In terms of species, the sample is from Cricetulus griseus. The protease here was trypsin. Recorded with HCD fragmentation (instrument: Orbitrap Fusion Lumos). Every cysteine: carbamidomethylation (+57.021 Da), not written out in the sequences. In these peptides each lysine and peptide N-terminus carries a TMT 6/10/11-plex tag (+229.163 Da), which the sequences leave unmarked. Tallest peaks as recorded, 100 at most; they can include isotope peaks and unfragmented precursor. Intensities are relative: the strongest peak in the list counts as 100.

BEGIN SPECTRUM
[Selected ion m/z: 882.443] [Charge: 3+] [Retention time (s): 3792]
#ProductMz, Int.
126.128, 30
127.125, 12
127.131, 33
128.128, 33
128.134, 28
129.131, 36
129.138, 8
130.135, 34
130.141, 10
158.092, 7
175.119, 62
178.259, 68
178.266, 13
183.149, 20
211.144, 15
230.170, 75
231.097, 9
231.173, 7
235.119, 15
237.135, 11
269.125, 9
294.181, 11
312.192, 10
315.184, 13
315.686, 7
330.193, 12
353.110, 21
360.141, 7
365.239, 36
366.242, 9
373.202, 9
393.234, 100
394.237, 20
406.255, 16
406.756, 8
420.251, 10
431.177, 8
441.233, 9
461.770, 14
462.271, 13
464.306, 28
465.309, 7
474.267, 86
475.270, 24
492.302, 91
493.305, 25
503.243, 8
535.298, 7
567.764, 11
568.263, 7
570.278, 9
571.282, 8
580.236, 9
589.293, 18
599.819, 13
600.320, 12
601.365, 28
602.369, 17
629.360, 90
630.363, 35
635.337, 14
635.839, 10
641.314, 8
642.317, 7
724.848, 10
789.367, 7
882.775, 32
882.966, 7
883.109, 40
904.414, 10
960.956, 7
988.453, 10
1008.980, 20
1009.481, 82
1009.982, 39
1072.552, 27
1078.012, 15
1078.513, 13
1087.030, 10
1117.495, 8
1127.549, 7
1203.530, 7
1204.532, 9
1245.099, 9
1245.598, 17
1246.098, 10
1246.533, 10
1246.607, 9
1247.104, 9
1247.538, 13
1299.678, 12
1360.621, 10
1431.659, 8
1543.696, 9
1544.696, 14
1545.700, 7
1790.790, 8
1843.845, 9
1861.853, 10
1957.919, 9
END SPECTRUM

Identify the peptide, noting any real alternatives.
1. YVHPLTEEAIEEMERDGLER - almost certain, 99%

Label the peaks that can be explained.
reporter ion 126.128; reporter ion 127.125; reporter ion 127.131; reporter ion 128.128; reporter ion 128.134; reporter ion 129.131; reporter ion 129.138; reporter ion 130.135; reporter ion 130.141; y1-NH3 158.092; y1 175.119; int(PL-CO) 183.149; int(PL) 211.144; intact tag 230.170; int(TE) 231.097; intact tag iso1 231.173; int(HP) 235.119; int(VH) 237.135; int(PLT-H2O) 294.181; int(PLT) 312.192; b3^2 315.184; b3^2 iso1 315.686; int(TEE) 360.141; a1 365.239; a1 iso1 366.242; y6^2 373.202; b1 393.234; b1 iso1 394.237; b5^2 420.251; int(TEEA) 431.177; int(PLTE) 441.233; b6-H2O^2 461.770; b6-H2O^2 iso1 462.271; a2 464.306; a2 iso1 465.309; y4 474.267; y4 iso1 475.270; b2 492.302; b2 iso1 493.305; y8^2 503.243; b7^2 535.298; y9^2 567.764; y9^2 iso1 568.263; int(PLTEE) 570.278; y5 589.293; b8^2 599.819; b8^2 iso1 600.320; a3 601.365; a3 iso1 602.369; b3 629.360; b3 iso1 630.363; b9^2 635.337; b9^2 iso1 635.839; int(PLTEEA) 641.314; int(PLTEEA) iso1 642.317; y8-NH3 988.453; y17^2 1008.980; b16-NH3^2 1078.012; b16-NH3^2 iso1 1078.513; y9-NH3 1117.495; y10-NH3 1246.533; y10-NH3 iso1 1247.538

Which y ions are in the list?
y1, y4, y5, y6, y8, y9 and y17.

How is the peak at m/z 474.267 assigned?
The peak at m/z 474.267 is y4: the last 4 residues (GLER), charge 1+.